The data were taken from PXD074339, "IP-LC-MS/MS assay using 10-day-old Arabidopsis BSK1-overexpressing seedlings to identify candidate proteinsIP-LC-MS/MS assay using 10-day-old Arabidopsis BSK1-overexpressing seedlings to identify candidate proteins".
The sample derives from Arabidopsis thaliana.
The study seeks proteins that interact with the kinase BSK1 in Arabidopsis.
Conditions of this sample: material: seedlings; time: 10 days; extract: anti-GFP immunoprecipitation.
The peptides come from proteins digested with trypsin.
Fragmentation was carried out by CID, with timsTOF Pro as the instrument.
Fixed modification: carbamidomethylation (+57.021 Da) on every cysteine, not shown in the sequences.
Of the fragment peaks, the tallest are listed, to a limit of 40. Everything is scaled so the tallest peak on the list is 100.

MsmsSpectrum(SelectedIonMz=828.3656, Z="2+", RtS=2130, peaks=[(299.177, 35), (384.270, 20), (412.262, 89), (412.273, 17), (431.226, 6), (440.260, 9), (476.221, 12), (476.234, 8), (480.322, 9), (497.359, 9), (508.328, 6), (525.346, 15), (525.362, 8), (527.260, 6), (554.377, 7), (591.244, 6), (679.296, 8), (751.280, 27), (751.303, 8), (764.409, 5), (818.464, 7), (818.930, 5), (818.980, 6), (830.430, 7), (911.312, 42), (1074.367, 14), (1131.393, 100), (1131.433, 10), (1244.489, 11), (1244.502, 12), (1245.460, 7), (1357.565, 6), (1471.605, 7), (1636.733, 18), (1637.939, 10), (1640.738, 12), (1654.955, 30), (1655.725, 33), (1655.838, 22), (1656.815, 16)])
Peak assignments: {"476.221": "y4", "591.244": "y5", "751.280": "y6", "911.312": "y7", "1074.367": "y8", "1131.393": "y9", "1244.489": "y10", "1357.565": "y11", "679.296": "y11^2", "1471.605": "y12", "299.177": "b3", "412.262": "b4", "525.346": "b5", "508.328": "b5-NH3", "1655.725": "precursor"}
Ranked matches:
  LANLIGYCCDGDER 99%
Modified residues: only the fixed ones
Elemental formula: C67H106N20O25S2
Monoisotopic mass: 1654.7079 Da
Precursor mass error: +5.3 ppm
Explained intensity: 60%
Precursor neutral mass: 1654.717 Da
Stretches of unproven order: L1-A2, G11-R14